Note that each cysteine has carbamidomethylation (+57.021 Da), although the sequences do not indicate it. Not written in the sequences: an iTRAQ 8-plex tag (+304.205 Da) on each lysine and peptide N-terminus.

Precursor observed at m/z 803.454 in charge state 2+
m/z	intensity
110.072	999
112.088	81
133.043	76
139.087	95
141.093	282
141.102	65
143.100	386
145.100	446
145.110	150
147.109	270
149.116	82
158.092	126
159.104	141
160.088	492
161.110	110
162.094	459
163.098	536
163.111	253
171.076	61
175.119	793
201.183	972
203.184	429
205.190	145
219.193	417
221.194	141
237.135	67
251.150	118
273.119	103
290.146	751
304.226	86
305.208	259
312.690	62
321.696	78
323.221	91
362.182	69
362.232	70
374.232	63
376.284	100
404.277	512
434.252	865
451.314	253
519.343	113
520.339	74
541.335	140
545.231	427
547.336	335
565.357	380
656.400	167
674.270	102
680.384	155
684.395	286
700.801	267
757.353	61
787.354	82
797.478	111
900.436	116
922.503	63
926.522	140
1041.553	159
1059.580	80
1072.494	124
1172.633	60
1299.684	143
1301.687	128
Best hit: EIHLEN(deam)NK
Confidence: very high
Theoretical neutral mass: 1604.8983 Da; Share of listed intensity explained: 28%; Protein match: Asporin (ASPN, Q9BXN1); Species: Homo sapiens
Annotated peaks:
110.072	999	immonium H
112.088	81	?
133.043	76	?
139.087	95	?
141.093	282	?
141.102	65	?
143.100	386	?
145.100	446	?
145.110	150	?
147.109	270	?
149.116	82	?
158.092	126	?
159.104	141	?
160.088	492	?
161.110	110	?
162.094	459	?
163.098	536	?
163.111	253	?
171.076	61	?
175.119	793	?
201.183	972	?
203.184	429	?
205.190	145	?
219.193	417	?
221.194	141	?
237.135	67	?
251.150	118	?
273.119	103	?
290.146	751	?
304.226	86	?
305.208	259	tag ion
312.690	62	?
321.696	78	?
323.221	91	?
362.182	69	?
362.232	70	?
374.232	63	?
376.284	100	?
404.277	512	?
434.252	865	b_1
451.314	253	y_1
519.343	113	a_2
520.339	74	?
541.335	140	?
545.231	427	?
547.336	335	b_2
565.357	380	y_2
656.400	167	a_3
674.270	102	?
680.384	155	y_3
684.395	286	b_3
700.801	267	?
757.353	61	?
787.354	82	?
797.478	111	b_4
900.436	116	?
922.503	63	y_5
926.522	140	b_5
1041.553	159	b_6
1059.580	80	?
1072.494	124	?
1172.633	60	?
1299.684	143	?
1301.687	128	?

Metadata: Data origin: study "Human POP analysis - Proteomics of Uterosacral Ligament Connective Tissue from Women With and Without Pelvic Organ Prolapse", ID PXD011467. Organism of origin: Homo sapiens. Proteolytic enzyme: trypsin. Instrument | Q Exactive.